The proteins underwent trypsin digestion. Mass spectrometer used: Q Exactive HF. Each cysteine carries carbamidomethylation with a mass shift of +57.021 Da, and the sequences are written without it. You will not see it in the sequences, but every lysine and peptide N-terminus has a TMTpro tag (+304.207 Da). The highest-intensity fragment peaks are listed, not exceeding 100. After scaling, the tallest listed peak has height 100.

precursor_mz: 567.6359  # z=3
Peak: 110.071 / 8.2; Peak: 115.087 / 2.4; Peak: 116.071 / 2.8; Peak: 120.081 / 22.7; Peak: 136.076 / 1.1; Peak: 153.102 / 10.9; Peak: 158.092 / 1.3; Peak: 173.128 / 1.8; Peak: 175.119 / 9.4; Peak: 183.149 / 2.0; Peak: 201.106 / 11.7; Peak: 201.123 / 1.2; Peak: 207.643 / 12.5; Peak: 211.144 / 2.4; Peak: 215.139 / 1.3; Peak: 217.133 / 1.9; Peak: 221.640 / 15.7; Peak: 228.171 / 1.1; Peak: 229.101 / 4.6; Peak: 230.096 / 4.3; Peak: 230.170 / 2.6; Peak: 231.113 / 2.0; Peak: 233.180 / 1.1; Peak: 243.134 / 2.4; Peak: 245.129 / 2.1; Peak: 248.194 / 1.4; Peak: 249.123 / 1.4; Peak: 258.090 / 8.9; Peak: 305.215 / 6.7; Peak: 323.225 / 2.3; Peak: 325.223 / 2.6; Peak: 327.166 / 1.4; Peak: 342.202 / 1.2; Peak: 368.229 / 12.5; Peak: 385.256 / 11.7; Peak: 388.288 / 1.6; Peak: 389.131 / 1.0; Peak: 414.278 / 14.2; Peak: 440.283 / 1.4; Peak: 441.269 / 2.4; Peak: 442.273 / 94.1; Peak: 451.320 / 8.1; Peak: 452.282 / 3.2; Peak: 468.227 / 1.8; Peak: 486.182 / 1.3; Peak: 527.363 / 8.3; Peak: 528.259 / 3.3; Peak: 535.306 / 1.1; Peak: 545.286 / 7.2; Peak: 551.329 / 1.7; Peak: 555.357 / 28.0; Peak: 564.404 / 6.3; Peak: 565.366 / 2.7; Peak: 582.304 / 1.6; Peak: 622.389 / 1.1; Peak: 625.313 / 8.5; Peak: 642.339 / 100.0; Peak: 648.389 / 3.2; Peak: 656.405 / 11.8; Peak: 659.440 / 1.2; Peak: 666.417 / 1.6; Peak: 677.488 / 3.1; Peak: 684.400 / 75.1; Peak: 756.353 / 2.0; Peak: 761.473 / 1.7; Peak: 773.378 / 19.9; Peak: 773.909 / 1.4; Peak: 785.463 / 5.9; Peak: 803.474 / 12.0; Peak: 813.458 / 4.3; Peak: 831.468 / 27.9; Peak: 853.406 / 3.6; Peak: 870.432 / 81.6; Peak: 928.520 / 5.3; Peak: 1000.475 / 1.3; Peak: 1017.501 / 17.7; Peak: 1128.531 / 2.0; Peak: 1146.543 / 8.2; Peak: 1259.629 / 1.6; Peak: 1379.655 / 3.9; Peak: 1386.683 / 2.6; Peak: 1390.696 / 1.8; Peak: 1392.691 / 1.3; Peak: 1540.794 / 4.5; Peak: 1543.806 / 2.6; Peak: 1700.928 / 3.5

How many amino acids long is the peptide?
11 residues long.

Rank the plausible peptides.
1. HIEFPMPCPLR (secure)

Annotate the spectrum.
y1 = 175.12, y3 = 385.26, y4 = 545.29, y5 = 642.34, y6 = 773.38, y7 = 870.43, y8 = 1017.50, y9 = 1146.54, y10 = 1259.63, b1 = 442.27, b1++ = 221.64, b2 = 555.36, b3 = 684.40, b4 = 831.47, b5 = 928.52, y1-NH3 = 158.09, y3-NH3 = 368.23, y4-NH3 = 528.26, y5-NH3 = 625.31, y6-NH3 = 756.35, y7-NH3 = 853.41, y8-NH3 = 1000.48, y9-H2O = 1128.53, b4-H2O = 813.46, a1 = 414.28, a2 = 527.36, a3 = 656.41, a4 = 803.47, int PL-CO = 183.15, int PM-CO = 201.11, int PL = 211.14, int IE-CO = 215.14, int FP-CO = 217.13, int PM = 229.10, int PC-CO = 230.10, int IE = 243.13, int FP = 245.13, int PC = 258.09, int MPC = 389.13, int PCPL = 468.23, int PMPC = 486.18, H immonium = 110.07, F immonium = 120.08, intact tag = 305.22

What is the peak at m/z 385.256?
m/z: 385.256 | Ion: y3 | Description: the last 3 residues (PLR), charge 1+

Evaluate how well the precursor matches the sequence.
Taking 567.6360 as the calculated m/z, the error equals -0.2 ppm.

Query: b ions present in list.
b1, b2, b3, b4 and b5.

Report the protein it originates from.
Mitogen-activated protein kinase kinase kinase kinase 3 (Map4k3, Q924I2), residues 692 to 702.